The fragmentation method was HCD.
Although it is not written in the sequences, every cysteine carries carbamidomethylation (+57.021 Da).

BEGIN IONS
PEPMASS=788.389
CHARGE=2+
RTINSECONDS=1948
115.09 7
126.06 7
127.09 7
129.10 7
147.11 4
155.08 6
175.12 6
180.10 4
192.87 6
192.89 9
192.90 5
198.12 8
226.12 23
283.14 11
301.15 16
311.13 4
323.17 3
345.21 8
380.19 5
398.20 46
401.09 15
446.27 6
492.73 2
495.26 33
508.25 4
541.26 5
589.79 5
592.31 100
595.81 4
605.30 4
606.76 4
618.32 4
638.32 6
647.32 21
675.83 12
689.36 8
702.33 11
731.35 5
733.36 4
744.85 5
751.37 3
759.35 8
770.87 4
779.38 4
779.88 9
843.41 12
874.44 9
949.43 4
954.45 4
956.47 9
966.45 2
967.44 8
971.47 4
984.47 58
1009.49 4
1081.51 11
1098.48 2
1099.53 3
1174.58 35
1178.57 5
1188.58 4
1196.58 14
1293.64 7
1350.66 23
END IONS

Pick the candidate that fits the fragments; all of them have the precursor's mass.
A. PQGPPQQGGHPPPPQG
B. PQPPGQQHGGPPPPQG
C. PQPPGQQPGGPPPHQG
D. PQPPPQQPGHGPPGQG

A; PQGPPQQGGHPPPPQG. How many b and y ions does each candidate match? 24 for A, 20 for B, 9 for C and 4 for D.

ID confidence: near certain, 99%
Peaks accounted for: [(127.09, "GP-CO internal"), (155.08, "GP internal"), (198.12, "a2"), (226.12, "b2"), (283.14, "b3"), (301.15, "y3"), (323.17, "PPQ internal"), (380.19, "b4"), (398.20, "y4"), (492.73, "b10++"), (495.26, "y5"), (508.25, "PPQQG internal"), (541.26, "b11++"), (589.79, "b12++"), (592.31, "y6"), (605.30, "b6"), (638.32, "b13++"), (647.32, "y13++"), (675.83, "y14++"), (731.35, "y15-NH3++"), (733.36, "b7"), (779.38, "parent-H2O++"), (779.88, "parent-NH3++"), (843.41, "y9"), (954.45, "y10-NH3"), (956.47, "a10"), (966.45, "b10-H2O"), (967.44, "b10-NH3"), (971.47, "y10"), (984.47, "b10"), (1081.51, "b11"), (1099.53, "y11"), (1178.57, "b12"), (1196.58, "y12"), (1293.64, "y13"), (1350.66, "y14")]